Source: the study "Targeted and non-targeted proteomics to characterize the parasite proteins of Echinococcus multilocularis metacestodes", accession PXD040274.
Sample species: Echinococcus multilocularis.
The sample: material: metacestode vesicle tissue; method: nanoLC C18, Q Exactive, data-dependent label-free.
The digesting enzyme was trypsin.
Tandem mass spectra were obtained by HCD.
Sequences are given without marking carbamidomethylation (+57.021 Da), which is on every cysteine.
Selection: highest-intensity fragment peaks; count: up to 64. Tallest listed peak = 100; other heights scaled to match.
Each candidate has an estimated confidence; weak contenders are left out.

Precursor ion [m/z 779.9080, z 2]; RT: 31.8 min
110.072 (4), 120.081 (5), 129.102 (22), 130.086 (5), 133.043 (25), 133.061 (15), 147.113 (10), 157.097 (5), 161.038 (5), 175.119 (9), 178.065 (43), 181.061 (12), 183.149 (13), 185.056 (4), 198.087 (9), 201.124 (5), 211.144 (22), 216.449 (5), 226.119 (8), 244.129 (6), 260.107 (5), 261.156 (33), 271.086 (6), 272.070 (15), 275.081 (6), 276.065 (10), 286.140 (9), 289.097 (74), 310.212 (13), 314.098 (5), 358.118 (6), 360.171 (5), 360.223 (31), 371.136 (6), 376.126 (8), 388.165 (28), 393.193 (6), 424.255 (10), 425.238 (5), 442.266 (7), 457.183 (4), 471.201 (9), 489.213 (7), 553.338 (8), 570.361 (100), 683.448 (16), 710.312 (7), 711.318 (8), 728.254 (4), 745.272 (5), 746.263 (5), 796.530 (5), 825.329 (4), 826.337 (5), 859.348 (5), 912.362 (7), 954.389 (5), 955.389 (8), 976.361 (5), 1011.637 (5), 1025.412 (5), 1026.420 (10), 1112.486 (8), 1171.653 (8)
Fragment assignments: 147.113 (y1); 261.156 (y2); 360.223 (y3); 570.361 (y5); 683.448 (y6); 796.530 (y7); 1171.653 (y10); 289.097 (b2); 388.165 (b3); 129.102 (y1-H2O); 130.086 (y1-NH3); 244.129 (y2-NH3); 553.338 (y5-NH3); 271.086 (b2-H2O); 272.070 (b2-NH3); 371.136 (b3-NH3); 745.272 (b6-H2O); 746.263 (b6-NH3); 859.348 (b7-NH3); 133.043 (a1); 360.171 (a3); 183.149 (int(IP-CO)); 211.144 (int(IP)); 260.107 (int(VC)); 275.081 (int(CN)); 310.212 (int(PIV)); 358.118 (int(CNT-H2O)); 376.126 (int(CNT)); 424.255 (int(PIVN)); 442.266 (int(NTII)); 489.213 (int(CNTI))
Peptide candidates:
1. CQVCNTIIPIVNK (confident, 99%)
PTMs: only the fixed ones | Precursor mass error: +0.5 ppm | Explained intensity: 66% | Bond coverage: 8 of 12 | Organism: Echinococcus multilocularis | Order not fixed by the main ion series: C1-Q2, C4-T6, P9-I10